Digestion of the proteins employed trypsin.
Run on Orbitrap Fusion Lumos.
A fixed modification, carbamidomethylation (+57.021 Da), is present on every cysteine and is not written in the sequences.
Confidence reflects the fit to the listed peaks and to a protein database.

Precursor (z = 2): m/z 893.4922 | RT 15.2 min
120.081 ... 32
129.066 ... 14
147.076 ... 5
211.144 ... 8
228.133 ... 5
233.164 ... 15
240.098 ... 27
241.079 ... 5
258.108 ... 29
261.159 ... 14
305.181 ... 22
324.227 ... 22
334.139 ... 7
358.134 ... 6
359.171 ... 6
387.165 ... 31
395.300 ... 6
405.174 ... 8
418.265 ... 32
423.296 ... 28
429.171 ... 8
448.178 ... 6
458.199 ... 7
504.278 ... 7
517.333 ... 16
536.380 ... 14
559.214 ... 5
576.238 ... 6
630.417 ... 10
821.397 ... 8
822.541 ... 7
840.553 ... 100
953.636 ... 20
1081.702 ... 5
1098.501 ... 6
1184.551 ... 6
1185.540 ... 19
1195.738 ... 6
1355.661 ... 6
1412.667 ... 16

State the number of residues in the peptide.
Length: 16 residues.

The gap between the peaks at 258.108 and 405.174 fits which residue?
The gap is 147.066, which matches phenylalanine (F), residue mass 147.068.

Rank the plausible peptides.
  EQFADNQIPLLVIGTK (confidence 99%)

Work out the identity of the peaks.
y3 at 305.181; y4 at 418.265; y5 at 517.333; y6 at 630.417; y8 at 840.553; y9 at 953.636; y10 at 1081.702; y11 at 1195.738; b2 at 258.108; b3 at 405.174; y8-18 at 822.541; b2-18 at 240.098; b2-17 at 241.079; b3-18 at 387.165; b4-18 at 458.199; IP internal at 211.144; IPL internal at 324.227; FAD internal at 334.139; DNQ internal at 358.134; PLLV internal at 423.296; ADNQ internal at 429.171; FADN internal at 448.178; PLLVI internal at 536.380; F immonium at 120.081

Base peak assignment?
The annotation at m/z 840.553 is y8, which stands for the last 8 residues (PLLVIGTK), charge 1+.

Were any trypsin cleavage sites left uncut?
It has none.

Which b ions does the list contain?
b2 and b3.